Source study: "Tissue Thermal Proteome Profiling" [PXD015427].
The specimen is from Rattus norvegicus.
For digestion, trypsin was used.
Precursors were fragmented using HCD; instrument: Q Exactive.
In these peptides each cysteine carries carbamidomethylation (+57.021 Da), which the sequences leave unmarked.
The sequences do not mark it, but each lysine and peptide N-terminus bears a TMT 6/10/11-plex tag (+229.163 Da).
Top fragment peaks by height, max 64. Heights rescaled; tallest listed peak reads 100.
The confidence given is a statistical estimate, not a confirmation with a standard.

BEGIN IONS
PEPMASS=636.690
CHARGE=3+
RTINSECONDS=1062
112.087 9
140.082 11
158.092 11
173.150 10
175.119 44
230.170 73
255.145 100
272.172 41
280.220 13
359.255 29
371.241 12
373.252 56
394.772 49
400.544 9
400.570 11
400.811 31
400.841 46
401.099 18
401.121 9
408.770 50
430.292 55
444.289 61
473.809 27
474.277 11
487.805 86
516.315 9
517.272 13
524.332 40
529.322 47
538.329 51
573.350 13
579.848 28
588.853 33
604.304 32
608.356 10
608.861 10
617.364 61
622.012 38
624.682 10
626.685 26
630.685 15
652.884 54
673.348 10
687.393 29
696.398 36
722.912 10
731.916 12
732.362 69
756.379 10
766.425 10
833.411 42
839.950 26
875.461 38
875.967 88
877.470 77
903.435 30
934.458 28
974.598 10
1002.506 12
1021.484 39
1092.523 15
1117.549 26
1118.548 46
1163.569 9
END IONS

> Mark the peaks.
175.12 [y1 +R], 272.17 [y2 +P], 517.27 [y5 +ASS], 604.30 [y6 +S], 732.36 [y8 +GA], 833.41 [y9 +T], 934.46 [y10 +T], 1021.48 [y11 +S], 1092.52 [y12 +A], 1163.57 [y13 +A], 373.25 [b3++ +KGT], 408.77 [b4++ +A], 444.29 [b5++ +A], 974.60 [b6 +S], 487.81 [b6++], 538.33 [b7++ +T], 588.85 [b8++ +T], 617.36 [b9++ +G], 652.88 [b10++ +A], 696.40 [b11++ +S], 731.92 [b12++ +A], 158.09 [y1-NH3], 255.15 [y2-NH3], 529.32 [b7-H2O++], 579.85 [b8-H2O++], 608.36 [b9-H2O++], 687.39 [b11-H2O++], 722.91 [b12-H2O++], 766.43 [b13-H2O++], 630.69 [precursor-H2O+++], 112.09 [immonium R-NH3], 230.17 [tag ion], 608.86 [b9-H2O++ isotope]

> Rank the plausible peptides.
KGTAASTTGASASSPR (very strong)
Probably mixed in: NNQSTEVPR/2 at m/z 637.34, with 371.24 [y3], 673.35 [b4], 903.44 [b6], 1002.51 [b7]